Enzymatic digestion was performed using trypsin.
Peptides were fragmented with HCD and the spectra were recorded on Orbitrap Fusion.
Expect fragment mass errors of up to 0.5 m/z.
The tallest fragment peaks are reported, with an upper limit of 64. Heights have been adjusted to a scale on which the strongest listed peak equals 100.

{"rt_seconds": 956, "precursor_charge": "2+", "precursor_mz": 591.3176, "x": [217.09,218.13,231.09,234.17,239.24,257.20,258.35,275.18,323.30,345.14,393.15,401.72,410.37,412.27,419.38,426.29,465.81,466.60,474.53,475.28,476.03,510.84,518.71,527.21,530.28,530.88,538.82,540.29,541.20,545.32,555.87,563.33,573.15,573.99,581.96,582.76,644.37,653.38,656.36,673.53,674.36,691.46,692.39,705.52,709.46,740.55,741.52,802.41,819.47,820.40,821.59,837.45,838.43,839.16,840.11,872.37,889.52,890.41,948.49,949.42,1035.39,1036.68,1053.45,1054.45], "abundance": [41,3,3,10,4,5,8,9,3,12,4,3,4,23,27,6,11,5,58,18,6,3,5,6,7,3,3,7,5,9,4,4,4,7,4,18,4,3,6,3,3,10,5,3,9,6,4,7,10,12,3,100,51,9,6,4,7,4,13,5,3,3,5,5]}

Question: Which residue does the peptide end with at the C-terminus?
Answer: Lysine, symbol K.

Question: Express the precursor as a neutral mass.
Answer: 1180.621 Da, obtained as 2 × (m/z − 1.00728).

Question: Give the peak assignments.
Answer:
217.09	b2
257.20	y2-H2O
275.18	y2
345.14	b3
412.27	y3
419.38	y7^2
474.53	y8-H2O^2
540.29	y4
653.38	y5
740.55	y6
741.52	y6 13C
819.47	y7-H2O
820.40	y7-NH3
821.59	y7-NH3 13C
837.45	y7
838.43	y7 13C
889.52	b8-H2O
948.49	y8-NH3
949.42	y8-NH3 13C

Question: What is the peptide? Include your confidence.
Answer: SEQPSLKHQK - high

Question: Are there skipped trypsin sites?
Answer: n = 1; after K7.

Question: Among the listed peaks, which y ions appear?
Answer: y2, y3, y4, y5, y6 and y7.

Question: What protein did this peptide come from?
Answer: Pre-mRNA-splicing factor SLU7-B (SMP2, O23174), residues 57 to 66; number of other genes with the same peptide: 1.